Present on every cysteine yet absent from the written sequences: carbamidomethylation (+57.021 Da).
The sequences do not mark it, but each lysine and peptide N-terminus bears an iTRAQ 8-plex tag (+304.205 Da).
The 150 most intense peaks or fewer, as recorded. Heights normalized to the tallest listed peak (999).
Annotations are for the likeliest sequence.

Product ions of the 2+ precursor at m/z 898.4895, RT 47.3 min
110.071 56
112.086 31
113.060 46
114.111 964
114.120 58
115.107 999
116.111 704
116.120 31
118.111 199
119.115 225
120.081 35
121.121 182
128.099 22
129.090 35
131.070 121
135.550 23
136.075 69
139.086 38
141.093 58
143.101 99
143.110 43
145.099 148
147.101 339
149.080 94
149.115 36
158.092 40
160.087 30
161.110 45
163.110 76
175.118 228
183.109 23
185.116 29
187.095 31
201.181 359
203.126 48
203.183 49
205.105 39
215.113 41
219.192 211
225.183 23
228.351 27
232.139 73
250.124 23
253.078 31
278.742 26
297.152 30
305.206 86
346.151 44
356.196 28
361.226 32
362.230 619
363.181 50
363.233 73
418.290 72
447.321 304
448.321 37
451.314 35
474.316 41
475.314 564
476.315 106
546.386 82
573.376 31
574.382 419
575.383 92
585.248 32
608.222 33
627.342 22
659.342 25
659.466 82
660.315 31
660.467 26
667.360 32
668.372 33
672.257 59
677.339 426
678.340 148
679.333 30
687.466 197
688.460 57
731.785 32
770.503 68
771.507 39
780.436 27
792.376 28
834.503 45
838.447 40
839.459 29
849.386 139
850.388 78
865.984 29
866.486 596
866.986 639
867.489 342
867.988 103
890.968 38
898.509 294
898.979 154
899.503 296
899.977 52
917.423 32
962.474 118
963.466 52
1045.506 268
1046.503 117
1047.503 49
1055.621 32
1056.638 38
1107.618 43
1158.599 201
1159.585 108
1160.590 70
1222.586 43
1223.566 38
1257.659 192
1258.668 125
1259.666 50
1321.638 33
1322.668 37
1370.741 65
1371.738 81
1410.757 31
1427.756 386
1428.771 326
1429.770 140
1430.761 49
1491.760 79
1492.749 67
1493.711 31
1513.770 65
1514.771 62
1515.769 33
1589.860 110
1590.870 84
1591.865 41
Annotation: 112.086 = immonium R-NH3; 114.111 = reporter; 114.120 = reporter; 115.107 = reporter; 116.111 = reporter; 116.120 = reporter; 118.111 = reporter; 119.115 = reporter; 121.121 = reporter; 158.092 = y1-NH3+; 175.118 = y1+; 215.113 = y2-NH3+; 232.139 = y2+; 346.151 = y3-NH3+; 362.230 = b1+; 363.181 = y3+; 363.233 = b1+ isotope; 447.321 = a2+; 448.321 = a2+ isotope; 475.314 = b2+; 476.315 = b2+ isotope; 546.386 = a3+; 574.382 = b3+; 575.383 = b3+ isotope; 660.315 = y6-NH3+; 677.339 = y6+; 678.340 = y6+ isotope; 687.466 = b4+; 770.503 = b5-CH4SO+; 771.507 = b5-CH4SO+ isotope; 792.376 = y7+; 834.503 = b5+; 849.386 = y8+; 850.388 = y8+ isotope; 866.486 = prec-CH4SO++; 866.986 = prec-CH4SO++ isotope; 867.489 = prec-CH4SO++ 2nd isotope; 867.988 = prec-CH4SO++ 3rd isotope; 962.474 = y9+; 1045.506 = y10-CH4SO+; 1046.503 = y10-CH4SO+ isotope; 1047.503 = y10-CH4SO+ 2nd isotope; 1222.586 = y11+; 1257.659 = y12-CH4SO+; 1258.668 = y12-CH4SO+ isotope; 1259.666 = y12-CH4SO+ 2nd isotope; 1321.638 = y12+; 1370.741 = y13-CH4SO+; 1371.738 = y13-CH4SO+ isotope
Top candidate: GIVIM(ox)IGDNTVMGR (secure)
Theoretical neutral mass: 1794.9639 Da
Error: +0.3 ppm
Intensity explained: 62%
Bond coverage: 11 of 13
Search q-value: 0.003

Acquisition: Sampled organism(s): Penaeus vannamei. Sample details: material: hepatopancreas; treatment: white spot syndrome virus infection; time: 12 h post infection. Proteolysis: trypsin. Instrument for these spectra: Q Exactive HF.